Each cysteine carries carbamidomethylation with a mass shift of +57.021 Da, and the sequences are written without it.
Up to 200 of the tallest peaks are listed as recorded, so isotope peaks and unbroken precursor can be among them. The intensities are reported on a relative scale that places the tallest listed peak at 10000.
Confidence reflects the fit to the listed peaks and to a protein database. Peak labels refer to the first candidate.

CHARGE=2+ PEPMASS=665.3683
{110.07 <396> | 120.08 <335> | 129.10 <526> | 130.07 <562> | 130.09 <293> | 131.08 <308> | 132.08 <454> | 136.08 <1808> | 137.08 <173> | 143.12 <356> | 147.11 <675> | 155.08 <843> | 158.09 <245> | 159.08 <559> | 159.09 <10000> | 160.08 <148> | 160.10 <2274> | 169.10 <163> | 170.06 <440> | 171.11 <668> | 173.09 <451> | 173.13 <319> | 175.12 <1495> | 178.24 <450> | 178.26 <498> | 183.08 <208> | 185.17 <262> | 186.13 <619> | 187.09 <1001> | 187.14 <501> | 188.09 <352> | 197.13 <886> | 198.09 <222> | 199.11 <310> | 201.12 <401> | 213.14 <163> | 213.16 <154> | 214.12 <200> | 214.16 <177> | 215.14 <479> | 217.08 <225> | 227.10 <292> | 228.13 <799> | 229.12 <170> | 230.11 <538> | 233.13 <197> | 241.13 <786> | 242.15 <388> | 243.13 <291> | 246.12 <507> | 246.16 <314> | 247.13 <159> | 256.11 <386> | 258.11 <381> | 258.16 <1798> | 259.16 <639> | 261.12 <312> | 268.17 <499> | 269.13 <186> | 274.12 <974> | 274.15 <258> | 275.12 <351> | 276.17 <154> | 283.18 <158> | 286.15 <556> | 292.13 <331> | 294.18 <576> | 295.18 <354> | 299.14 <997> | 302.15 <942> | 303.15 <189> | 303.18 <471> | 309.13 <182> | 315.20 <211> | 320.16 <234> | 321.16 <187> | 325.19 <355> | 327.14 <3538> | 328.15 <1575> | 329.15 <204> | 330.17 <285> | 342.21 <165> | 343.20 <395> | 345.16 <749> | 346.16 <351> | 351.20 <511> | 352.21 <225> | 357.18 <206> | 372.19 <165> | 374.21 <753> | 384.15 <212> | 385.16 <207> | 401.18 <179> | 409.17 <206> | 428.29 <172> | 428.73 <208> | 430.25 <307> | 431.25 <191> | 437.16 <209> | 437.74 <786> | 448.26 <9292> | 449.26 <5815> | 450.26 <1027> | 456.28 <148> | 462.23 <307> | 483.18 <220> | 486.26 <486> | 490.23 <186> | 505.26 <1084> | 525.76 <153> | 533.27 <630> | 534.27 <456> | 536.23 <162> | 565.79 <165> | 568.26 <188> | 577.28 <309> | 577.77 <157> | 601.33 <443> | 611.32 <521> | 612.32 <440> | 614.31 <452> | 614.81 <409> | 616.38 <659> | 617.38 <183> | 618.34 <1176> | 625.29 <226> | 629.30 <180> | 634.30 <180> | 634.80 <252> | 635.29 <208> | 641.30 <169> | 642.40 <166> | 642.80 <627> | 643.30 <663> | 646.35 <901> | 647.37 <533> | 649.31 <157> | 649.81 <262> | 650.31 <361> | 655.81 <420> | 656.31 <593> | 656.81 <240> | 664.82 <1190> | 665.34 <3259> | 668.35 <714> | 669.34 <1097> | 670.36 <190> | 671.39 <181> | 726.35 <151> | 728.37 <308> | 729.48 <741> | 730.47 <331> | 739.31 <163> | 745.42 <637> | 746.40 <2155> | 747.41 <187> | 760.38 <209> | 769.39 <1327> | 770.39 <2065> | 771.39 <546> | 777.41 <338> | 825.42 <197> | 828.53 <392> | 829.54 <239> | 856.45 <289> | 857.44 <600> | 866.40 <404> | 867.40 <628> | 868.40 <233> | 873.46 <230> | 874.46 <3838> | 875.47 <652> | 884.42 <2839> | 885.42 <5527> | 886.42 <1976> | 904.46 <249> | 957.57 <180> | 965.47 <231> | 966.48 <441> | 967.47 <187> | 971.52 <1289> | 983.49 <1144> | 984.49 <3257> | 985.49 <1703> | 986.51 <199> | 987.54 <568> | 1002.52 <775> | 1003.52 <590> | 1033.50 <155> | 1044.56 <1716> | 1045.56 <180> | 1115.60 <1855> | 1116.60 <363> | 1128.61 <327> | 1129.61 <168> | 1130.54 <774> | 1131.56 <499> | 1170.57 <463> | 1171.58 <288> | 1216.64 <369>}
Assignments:
- y1 +R, 175.12
- y2 +A, 246.16
- y3 +G, 303.18
- y4 +A, 374.21
- y5 +M, 505.26
- y6 +L, 618.34
- y7 +Q, 746.40
- y8 +Q, 874.46
- y8++, 437.74
- y9 +L, 987.54
- y10 +G, 1044.56
- y11 +A, 1115.60
- y12 +T, 1216.64
- b2 +LT, 215.14
- b4 +AG, 343.20
- b5 +L, 456.28
- y1-NH3, 158.09
- y3-NH3, 286.15
- y8-NH3, 857.44
- b2-H2O, 197.13
- b3-H2O, 268.17
- b4-H2O, 325.19
- a2, 187.14
- a4, 315.20
- a5, 428.29
- internal TAG, 230.11
- internal AGL, 242.15
- y7 M+1, 747.41
- y8 M+1, 875.47
- y10 M+1, 1045.56
- y11 M+1, 1116.60
Candidate: LTAGLQQLMAGAR
Estimated probability: 0.99
PTMs: none
Chemical formula: C56H100N18O17S

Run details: Species: Moorella thermoacetica ATCC 39073. The sample: strain: ATCC 39073. The digesting enzyme was trypsin. Measured on Orbitrap Fusion Lumos (HCD).